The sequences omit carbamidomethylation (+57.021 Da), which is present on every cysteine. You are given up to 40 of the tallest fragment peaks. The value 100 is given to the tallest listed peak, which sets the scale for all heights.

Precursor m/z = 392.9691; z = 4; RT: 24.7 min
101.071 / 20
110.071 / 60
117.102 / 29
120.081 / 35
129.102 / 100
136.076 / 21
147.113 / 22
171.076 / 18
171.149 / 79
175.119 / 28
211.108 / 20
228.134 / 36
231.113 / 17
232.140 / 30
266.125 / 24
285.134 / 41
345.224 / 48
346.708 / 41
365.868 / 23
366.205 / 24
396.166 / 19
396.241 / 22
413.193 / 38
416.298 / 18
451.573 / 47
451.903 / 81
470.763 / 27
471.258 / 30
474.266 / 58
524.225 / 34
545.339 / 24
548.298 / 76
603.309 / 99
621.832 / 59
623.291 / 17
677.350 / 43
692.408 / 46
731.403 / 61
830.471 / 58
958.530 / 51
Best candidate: VVQFHQVKEELGR, probability 95%
Modifications: none
Molecular formula: C70H113N21O20
Error: +0.1 ppm
Intensity explained: 65%
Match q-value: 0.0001
Organism: Homo sapiens
Neutral mass: 1567.847 Da
Order not fixed by the main ion series: V1-Q3
Peak labels: 101.071 imm. Q, 110.071 imm. H, 120.081 imm. F, 171.149 a(2), 175.119 y(1), 228.134 internal VQ, 232.140 y(2), 266.125 internal HQ, 285.134 internal FH, 345.224 y(3), 365.868 b(9)+++, 366.205 y(6)++, 413.193 internal QFH, 470.763 y(8)-H2O++, 471.258 y(8)-NH3++, 474.266 b(4), 548.298 b(9)++, 603.309 y(5), 621.832 y(10)++, 677.350 y(11)-NH3++, 731.403 y(6), 830.471 y(7), 958.530 y(8)

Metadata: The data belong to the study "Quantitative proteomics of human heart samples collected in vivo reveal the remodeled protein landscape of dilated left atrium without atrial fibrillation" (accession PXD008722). The analysed material came from Homo sapiens. Experimental condition: material: right atrium biopsy; clinical group: mitral valve regurgitation; fraction: 7. Protease: trypsin. Fragment spectra were generated by HCD and measured on Q Exactive.